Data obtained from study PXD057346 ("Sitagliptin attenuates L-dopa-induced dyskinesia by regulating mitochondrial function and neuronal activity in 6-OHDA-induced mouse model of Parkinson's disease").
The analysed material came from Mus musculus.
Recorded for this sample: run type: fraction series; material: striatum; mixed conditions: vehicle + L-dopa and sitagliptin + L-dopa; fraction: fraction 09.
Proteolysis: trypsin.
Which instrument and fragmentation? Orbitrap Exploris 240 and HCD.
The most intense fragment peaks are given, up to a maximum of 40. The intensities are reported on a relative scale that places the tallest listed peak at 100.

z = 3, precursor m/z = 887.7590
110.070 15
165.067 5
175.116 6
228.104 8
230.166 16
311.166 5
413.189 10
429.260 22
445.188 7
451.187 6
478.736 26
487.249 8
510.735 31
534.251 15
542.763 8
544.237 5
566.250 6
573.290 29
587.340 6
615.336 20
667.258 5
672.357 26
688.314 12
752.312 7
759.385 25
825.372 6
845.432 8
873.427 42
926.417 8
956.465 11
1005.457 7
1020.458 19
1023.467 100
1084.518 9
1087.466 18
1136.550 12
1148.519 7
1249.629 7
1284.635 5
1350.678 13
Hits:
- [+229.1629]-AQWGSNM[+15.9949]QVTLIPTHDSEVM[+15.9949]R 0.99
Calculated mass: 2660.2890 Da
Backbone bonds with an ion: 11 of 20
Residues whose order the peaks leave open: A1-Q2, V9-I12, P13-T14, D16-M20
Matched peaks:
110.070 → H immonium
175.116 → y1
230.166 → cleaved tag
413.189 → y7-CH4SO++
429.260 → b2
445.188 → y7++
451.187 → int(PTHD)
544.237 → y9++
573.290 → y5-CH4SO
587.340 → a3
615.336 → b3
667.258 → int(PTHDSE)
672.357 → b4
688.314 → y6-CH4SO
752.312 → y6
759.385 → b5
825.372 → y7-CH4SO
845.432 → a6
873.427 → b6
926.417 → y8-CH4SO
956.465 → b7-CH4SO
1020.458 → b7
1023.467 → y9-CH4SO
1084.518 → b8-CH4SO
1087.466 → y9
1136.550 → y10-CH4SO
1148.519 → b8
1249.629 → y11-CH4SO
1284.635 → b10-CH4SO
1350.678 → y12-CH4SO